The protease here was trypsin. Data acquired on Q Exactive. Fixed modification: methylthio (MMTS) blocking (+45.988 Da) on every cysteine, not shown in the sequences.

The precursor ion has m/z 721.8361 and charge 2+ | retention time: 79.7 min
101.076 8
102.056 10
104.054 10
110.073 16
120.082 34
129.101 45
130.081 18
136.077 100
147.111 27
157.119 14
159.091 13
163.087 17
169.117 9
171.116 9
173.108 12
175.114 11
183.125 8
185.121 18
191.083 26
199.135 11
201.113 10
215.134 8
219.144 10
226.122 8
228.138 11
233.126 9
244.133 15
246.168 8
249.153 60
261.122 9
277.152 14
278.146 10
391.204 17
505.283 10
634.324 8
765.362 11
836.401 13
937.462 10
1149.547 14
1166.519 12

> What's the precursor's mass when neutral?
1441.658 Da, calculated as (m/z − 1.00728) × 2.

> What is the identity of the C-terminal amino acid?
Lysine [K].

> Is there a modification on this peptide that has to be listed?
No, none.

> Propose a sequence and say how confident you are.
LYDNTAMENLMK [0.99]

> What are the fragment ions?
[(102.056, "Imm-E"), (104.054, "Imm-M"), (129.101, "y1-H2O"), (136.077, "Imm-Y"), (147.111, "y1"), (261.122, "y2-NH3"), (277.152, "b2"), (505.283, "y4"), (634.324, "y5"), (765.362, "y6"), (836.401, "y7"), (937.462, "y8"), (1166.519, "y10")]

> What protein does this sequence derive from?
Aminoacylase (KY290_009186, A0ABQ7WAJ2), residues 235 to 246; number of other genes with the same peptide: 1.